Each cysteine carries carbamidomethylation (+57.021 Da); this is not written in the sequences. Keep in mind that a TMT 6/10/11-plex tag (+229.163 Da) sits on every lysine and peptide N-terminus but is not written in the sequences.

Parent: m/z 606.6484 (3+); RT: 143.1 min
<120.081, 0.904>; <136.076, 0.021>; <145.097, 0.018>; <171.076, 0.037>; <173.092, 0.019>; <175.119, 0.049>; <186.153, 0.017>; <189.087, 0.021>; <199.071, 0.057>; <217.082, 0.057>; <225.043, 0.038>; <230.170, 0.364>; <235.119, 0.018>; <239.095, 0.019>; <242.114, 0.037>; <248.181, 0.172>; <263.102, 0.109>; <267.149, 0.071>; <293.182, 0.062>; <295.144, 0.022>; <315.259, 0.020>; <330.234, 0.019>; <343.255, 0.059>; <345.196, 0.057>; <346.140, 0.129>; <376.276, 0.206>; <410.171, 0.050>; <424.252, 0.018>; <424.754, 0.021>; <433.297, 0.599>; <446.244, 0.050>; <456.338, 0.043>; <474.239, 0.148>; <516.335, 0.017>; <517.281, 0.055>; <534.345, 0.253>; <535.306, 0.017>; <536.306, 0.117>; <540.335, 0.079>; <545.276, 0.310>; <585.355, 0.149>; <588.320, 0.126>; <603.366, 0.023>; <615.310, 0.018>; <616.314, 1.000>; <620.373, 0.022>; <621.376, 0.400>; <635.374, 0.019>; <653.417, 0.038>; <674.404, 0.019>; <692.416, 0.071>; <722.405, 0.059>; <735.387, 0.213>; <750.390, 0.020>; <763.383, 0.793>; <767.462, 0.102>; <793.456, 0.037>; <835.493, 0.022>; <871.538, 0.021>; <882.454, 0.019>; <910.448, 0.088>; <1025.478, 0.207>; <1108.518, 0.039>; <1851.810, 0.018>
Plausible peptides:
#1 DEAAFFDTASTGK (prob. 0.99)
Modified residues: only the fixed ones
Formula: C75[13C]8H126N16[15N]2O27
Theoretical neutral mass: 1816.9249 Da
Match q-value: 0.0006
Stretches of unproven order: none
Explained peaks:
616.314  b4
120.081  immonium F
763.383  b5
433.297  y2
621.376  y4
230.170  whole tag
545.276  b3
534.345  y3
735.387  a5
1025.478  b7
376.276  y1
474.239  b2
588.320  a4
263.102  FD internal
910.448  b6
267.149  FF-CO internal
692.416  y5
345.196  b1
199.071  DT-H2O internal
217.082  DT internal
517.281  a3
410.171  FFD internal
446.244  a2
1108.518  b8-H2O
171.076  ST-H2O internal
793.456  y6
603.366  y4-H2O
295.144  FF internal
189.087  ST internal
173.092  TA internal
882.454  a6
674.404  y5-H2O
145.097  TA-CO internal
516.335  y3-H2O

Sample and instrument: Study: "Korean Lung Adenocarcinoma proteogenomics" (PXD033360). The analysed material came from Homo sapiens. Sample details: material: lung tissue; clinical group: never-smoker lung adenocarcinoma without EGFR or ALK alteration; extract: tryptic peptides, high-pH reversed-phase fraction, global proteome; fraction: 3. The digestion used trypsin. Spectra from Q Exactive, fragmentation method HCD.